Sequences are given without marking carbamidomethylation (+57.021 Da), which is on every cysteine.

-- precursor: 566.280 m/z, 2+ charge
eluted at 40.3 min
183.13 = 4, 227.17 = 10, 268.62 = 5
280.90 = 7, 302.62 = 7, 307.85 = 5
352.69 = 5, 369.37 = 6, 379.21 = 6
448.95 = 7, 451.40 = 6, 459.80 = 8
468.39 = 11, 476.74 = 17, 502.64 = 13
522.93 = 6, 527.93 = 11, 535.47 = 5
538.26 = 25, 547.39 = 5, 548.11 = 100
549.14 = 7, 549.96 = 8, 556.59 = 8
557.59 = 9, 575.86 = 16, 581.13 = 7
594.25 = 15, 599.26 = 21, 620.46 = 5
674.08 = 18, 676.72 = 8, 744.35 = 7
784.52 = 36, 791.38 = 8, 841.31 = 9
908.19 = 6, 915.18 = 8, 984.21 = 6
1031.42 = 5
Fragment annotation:
mz,ion
538.26,y4
784.52,y6 +FV
594.25,b5
183.13,b2-H2O
557.59,precursor-H2O^2+
Best match: EAFFVTDFR (prob. 90%)
Matched intensity: 19%

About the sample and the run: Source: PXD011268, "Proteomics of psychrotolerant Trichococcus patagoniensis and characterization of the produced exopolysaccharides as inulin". organism=Trichococcus patagoniensis. The sample: strain: DSM 18806T; material: cells; treatment: growth at 0 °C; extract: French press lysate, in-gel tryptic digest; fraction: gel slice c. The digestion used trypsin. Spectra were acquired by CID fragmentation; the instrument was LTQ Orbitrap. Expect fragment mass errors of up to 0.5 m/z.